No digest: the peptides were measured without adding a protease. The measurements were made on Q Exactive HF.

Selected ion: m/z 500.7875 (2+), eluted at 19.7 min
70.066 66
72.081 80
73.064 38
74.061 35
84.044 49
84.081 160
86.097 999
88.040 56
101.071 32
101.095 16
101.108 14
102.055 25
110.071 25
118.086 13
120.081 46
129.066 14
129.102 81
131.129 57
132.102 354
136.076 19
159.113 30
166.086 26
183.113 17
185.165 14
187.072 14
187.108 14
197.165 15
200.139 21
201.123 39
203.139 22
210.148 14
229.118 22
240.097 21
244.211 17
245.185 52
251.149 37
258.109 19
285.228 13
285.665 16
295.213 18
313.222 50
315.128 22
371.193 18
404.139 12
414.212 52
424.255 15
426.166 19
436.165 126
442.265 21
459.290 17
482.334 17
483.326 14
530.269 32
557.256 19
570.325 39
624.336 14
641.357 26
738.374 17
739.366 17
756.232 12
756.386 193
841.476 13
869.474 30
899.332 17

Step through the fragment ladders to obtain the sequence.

Neutral mass 999.560 Da (precursor m/z 500.7875, 2+).

b ladder as read from the N-terminus, with a proton (1.007) as the base:
b2 200.139: +199.132 = perhaps A + K (order unknown)
b3 313.222: +113.083 = L/I
b4 442.265: +129.043 = E
b5 570.325: +128.060 = Q
b6 641.357: +71.032 = A
b7 756.386: +115.029 = D
b8 869.474: +113.088 = L/I
Last b ion to whole peptide (MH+, less water): 113.08 = L/I

Sequence with mass gaps: <gap 199.132>LEQADLL. L = Leu or Ile.

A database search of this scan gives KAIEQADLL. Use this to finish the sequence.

199.132: KA, 199.132 by calculation
Total: 999.560 Da calculated, 999.560 Da from the precursor.

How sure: 0.99
Fragment ions:
132.102  y1
245.185  y2
200.139  b2
313.222  b3
442.265  b4
570.325  b5
285.665  b5++
641.357  b6
756.386  b7
869.474  b8
183.113  b2-NH3
295.213  b3-H2O
424.255  b4-H2O
624.336  b6-NH3
738.374  b7-H2O
739.366  b7-NH3
101.108  a1
285.228  a3
841.476  a8
187.072  internal AD
201.123  internal DL-CO
229.118  internal DL
240.097  internal EQ-H2O
258.109  internal EQ
315.128  internal QAD
371.193  internal IEQ
84.044  imm. E-H2O
84.081  imm. K-NH3
86.097  imm. L/I
88.040  imm. D
101.071  imm. Q
102.055  imm. E